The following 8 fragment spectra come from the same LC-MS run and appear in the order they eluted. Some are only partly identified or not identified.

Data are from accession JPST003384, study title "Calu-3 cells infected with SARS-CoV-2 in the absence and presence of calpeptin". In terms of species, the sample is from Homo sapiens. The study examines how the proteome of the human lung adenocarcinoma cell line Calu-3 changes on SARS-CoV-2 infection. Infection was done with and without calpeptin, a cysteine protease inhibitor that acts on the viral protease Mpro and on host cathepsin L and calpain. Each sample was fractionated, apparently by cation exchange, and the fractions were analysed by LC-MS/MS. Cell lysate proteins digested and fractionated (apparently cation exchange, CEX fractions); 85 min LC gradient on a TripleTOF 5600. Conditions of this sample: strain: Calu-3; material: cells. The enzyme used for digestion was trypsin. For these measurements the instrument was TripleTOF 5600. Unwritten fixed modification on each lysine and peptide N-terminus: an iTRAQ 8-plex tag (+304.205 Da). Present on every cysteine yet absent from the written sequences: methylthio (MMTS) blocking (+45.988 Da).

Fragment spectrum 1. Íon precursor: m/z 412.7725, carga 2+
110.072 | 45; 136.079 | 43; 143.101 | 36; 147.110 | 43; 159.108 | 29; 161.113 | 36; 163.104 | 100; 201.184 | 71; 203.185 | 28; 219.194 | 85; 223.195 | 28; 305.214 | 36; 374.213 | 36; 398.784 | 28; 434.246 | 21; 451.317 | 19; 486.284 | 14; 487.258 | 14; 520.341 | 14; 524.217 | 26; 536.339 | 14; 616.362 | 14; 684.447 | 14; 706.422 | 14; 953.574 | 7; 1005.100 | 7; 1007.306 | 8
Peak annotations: no assignments
First choice: no peptide assigned

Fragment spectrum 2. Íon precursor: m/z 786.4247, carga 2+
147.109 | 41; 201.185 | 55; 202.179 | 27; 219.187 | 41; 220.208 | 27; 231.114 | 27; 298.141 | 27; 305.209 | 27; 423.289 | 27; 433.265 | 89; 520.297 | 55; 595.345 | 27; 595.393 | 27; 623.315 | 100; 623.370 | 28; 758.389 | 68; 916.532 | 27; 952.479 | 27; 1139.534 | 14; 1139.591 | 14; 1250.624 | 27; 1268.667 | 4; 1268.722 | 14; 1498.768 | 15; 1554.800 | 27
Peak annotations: no assignments
First choice: none found

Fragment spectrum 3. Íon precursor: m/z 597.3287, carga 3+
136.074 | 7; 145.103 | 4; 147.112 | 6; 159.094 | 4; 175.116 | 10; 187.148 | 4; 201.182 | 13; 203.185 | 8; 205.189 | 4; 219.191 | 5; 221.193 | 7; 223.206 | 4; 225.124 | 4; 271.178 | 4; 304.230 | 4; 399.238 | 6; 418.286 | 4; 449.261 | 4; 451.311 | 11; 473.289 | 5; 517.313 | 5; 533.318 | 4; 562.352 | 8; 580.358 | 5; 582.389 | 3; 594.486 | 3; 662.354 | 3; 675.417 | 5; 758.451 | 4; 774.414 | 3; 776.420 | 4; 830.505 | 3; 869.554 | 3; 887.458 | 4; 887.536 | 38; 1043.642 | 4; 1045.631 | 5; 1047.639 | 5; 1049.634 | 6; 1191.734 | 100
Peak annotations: no assignments
First choice: unknown

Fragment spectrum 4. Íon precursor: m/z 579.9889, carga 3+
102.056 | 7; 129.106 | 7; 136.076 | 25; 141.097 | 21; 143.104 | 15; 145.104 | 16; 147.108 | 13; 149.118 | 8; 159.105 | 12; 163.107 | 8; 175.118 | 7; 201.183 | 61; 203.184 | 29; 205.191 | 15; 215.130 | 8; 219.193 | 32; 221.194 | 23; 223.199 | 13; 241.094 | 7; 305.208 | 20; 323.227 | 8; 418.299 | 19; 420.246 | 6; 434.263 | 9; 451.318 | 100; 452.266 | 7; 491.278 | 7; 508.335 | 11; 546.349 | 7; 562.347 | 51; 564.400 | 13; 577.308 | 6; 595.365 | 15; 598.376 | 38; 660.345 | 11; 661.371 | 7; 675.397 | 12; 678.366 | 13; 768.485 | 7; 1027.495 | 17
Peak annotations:
- 451.318: y1
- 598.376: y2
- 768.485: y4
- 660.345: y9 2+
- 577.308: b3
- 678.366: b4
- 1027.495: b7
- 136.076: immonium Y
- 305.208: cleaved tag
First choice: NGTTYEGIFK
Posterior probability: 80%
Competing matches: none of these - 20%

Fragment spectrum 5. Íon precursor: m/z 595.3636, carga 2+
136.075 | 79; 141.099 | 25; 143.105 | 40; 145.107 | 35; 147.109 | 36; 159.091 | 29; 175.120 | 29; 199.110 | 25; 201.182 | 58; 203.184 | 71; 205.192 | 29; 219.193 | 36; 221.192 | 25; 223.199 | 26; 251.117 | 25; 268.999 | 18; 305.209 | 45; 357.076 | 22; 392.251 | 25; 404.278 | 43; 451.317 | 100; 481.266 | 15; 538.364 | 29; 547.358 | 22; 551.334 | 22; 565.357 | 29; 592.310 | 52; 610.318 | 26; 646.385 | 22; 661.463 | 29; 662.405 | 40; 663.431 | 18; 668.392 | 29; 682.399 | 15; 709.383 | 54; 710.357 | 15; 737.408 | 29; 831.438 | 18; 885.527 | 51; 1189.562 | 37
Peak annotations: no assignments
First choice: no reliable match

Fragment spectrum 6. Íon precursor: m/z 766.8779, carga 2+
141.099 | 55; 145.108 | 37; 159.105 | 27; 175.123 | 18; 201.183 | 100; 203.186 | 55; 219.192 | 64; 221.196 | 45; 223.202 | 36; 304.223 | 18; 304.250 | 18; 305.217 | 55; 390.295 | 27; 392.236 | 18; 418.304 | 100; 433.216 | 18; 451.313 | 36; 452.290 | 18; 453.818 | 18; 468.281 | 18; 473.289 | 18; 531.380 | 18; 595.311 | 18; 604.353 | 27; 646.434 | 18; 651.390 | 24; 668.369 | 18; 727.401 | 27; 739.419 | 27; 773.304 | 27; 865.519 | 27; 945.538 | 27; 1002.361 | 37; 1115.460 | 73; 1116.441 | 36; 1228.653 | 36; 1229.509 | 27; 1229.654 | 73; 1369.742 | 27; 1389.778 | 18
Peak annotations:
- 773.304: y6
- 1002.361: y8
- 1115.460: y9
- 418.304: b1
- 531.380: b2
- 945.538: b6
- 390.295: a1
First choice: IINDNATYCR
Posterior probability: 65%
Competing matches: none of these - 35%

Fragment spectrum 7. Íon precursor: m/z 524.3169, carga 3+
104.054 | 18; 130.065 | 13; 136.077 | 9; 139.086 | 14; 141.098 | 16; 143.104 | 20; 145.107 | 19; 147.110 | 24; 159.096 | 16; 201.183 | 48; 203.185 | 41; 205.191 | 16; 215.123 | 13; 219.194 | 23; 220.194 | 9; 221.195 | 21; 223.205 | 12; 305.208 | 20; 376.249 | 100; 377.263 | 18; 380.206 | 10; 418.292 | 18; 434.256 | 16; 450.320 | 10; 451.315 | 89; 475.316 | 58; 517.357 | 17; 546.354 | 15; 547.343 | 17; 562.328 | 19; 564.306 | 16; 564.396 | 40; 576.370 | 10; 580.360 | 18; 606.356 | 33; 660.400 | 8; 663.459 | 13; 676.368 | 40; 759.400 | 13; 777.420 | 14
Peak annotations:
- 451.315: y1
- 564.396: y2
- 663.459: y3
- 376.249: b1
- 562.328: b2
- 676.368: b3
- 777.420: b4
- 759.400: b4-H2O
- 104.054: immonium M
- 305.208: cleaved tag
First choice: AWNTMVLK
Posterior probability: 90%

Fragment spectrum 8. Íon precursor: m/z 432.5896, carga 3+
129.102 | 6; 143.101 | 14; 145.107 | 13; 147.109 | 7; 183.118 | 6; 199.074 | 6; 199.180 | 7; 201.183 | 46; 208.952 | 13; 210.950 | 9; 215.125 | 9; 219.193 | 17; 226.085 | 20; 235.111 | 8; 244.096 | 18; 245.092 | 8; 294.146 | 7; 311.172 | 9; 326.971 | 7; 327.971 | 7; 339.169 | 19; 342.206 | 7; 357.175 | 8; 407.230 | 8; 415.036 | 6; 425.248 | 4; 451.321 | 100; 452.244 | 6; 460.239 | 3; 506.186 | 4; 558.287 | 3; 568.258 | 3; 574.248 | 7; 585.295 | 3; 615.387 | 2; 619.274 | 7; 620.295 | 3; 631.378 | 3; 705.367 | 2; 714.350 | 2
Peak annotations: no assignments
First choice: no reliable match